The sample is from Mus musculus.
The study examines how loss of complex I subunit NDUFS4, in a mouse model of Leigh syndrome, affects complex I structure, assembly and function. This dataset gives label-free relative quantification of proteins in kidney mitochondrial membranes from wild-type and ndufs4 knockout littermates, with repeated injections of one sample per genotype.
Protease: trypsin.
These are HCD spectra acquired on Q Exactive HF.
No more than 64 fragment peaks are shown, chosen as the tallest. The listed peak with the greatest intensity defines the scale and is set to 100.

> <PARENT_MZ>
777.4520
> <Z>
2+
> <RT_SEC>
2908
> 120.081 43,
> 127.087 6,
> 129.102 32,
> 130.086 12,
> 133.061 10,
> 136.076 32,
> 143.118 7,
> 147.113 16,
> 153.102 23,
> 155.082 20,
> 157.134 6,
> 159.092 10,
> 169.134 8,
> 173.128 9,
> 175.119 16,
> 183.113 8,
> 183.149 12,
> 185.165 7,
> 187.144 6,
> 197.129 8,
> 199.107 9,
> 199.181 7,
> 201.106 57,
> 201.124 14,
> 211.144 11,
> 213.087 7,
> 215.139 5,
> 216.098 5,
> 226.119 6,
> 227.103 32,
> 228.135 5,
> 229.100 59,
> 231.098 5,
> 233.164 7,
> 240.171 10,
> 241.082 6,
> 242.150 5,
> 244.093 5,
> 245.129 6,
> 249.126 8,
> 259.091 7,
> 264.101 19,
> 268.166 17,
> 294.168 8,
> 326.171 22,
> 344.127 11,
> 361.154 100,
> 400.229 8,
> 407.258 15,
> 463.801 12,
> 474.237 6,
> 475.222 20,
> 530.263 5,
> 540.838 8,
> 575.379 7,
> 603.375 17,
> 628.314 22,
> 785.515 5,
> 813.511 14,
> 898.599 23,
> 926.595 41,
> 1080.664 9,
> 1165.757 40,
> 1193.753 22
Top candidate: HRIPVPILPGLPMN (prob. 0.99)
Modifications: none; Elemental formula: C72H120N20O16S; Calculated monoisotopic mass: 1552.8912 Da; Precursor error: -1.1 ppm; Share of listed intensity explained: 38%; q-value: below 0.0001; Protein match: Electron transfer flavoprotein-ubiquinone oxidoreductase, mitochondrial (Etfdh, Q921G7); Protein's organism: Mus musculus; Observed mass: 1552.889 Da; Peptide ends: one end was not made by the enzyme
Ions assigned:
  133.061 y1
  264.101 y2
  268.166 int LPG
  294.168 b2
  344.127 y3-NH3
  361.154 y3
  463.801 b8++
  474.237 y4
  540.838 b10++
  575.379 a5
  603.375 b5
  628.314 y6
  785.515 a7
  813.511 b7
  898.599 a8
  926.595 b8
  1080.664 b10
  1165.757 a11
  1193.753 b11